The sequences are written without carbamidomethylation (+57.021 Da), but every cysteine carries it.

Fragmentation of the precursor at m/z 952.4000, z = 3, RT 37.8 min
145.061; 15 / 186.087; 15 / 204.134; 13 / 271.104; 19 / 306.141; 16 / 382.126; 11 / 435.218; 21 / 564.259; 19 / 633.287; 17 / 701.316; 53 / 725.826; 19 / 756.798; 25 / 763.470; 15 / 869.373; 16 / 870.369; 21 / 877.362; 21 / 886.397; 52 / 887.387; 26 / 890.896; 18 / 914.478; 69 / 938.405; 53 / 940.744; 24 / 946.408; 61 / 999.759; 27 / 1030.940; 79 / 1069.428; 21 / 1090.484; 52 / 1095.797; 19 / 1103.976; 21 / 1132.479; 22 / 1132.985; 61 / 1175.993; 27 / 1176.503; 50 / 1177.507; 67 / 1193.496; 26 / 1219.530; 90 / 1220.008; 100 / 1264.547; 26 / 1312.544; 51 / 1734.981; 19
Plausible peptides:
1. SGSGQSSGFGQHGSGSGQSSGFGQHESGSGK selected as M+1 [35%]
2. SGSGQSSGFGQHGSGSGQ(deam)SSGFGQHESGSGK [30%]
3. SGSGQSSGFGQ(deam)HGSGSGQSSGFGQHESGSGK [20%]
4. another sequence or form [15%]
Source protein: Filaggrin-2 (FLG2, Q5D862); Taxon: Homo sapiens; Observed mass: 2854.178 Da (M+1 peak)
Fragment assignments for the leading candidate: [(1219.530, "y26²⁺"), (1177.507, "y12"), (1132.985, "y24²⁺ M+1"), (946.408, "prec-NH3³⁺"), (701.316, "y7"), (1090.484, "y11"), (886.397, "y9"), (1176.503, "y25²⁺ M+1"), (1175.993, "y25²⁺"), (1264.547, "y13"), (1132.479, "y24²⁺"), (435.218, "y5"), (1103.976, "y23²⁺"), (564.259, "y6"), (271.104, "b4-H2O"), (869.373, "y19²⁺"), (186.087, "int(GQ)"), (145.061, "b2"), (204.134, "y2")]

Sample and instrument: Organism: Homo sapiens. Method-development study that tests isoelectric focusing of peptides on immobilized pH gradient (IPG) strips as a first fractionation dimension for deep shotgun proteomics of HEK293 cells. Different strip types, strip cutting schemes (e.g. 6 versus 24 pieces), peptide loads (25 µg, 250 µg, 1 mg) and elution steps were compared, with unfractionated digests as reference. The peptides come from proteins digested with trypsin. Fragmentation type: HCD.